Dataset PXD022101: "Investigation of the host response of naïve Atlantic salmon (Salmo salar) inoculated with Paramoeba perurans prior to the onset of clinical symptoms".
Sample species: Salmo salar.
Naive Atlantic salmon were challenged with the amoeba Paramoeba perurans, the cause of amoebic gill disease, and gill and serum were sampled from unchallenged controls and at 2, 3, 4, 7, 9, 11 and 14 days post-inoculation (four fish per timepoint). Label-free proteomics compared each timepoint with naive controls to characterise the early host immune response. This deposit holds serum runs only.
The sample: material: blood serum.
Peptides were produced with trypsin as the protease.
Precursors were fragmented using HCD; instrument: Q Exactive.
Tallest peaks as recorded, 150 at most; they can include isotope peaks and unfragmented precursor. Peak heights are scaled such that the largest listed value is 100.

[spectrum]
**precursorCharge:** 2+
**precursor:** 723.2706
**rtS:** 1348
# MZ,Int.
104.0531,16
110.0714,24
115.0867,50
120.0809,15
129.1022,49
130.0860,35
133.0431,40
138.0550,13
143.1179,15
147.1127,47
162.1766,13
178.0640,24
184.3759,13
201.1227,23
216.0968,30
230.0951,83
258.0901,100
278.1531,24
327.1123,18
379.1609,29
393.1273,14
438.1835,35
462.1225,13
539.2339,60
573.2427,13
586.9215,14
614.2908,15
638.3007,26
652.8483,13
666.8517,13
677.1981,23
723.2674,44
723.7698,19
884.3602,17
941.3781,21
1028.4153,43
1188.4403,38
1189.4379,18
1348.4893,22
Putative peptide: PC[Carbamidomethyl]C[Carbamidomethyl]SGDMVTC[Carbamidomethyl]MK - 99%
PTMs: carbamidomethylation on C2, carbamidomethylation on C3 and carbamidomethylation on C10 | Precursor mass error: -0.8 ppm | Intensity explained: 71% | Measured neutral mass: 1444.527 Da | Cleavage: one end was not made by the enzyme | Stretches of unproven order: none
Fragment assignments: 258.0901 [b2], 230.0951 [a2], 539.2339 [y4], 129.1022 [y1-H2O], 147.1127 [y1], 723.2674 [precursor²⁺], 1028.4153 [y9], 133.0431 [C(cam) immonium], 1188.4403 [y10], 438.1835 [y3], 130.0860 [y1-NH3], 638.3007 [y5], 278.1531 [y2], 201.1227 [internal-VT], 677.1981 [b6], 1348.4893 [y11], 941.3781 [y8], 723.7698 [precursor²⁺+i], 1189.4379 [y10+i], 884.3602 [y7], 104.0531 [M immonium], 393.1273 [internal-TC[Carbamidomethyl]M]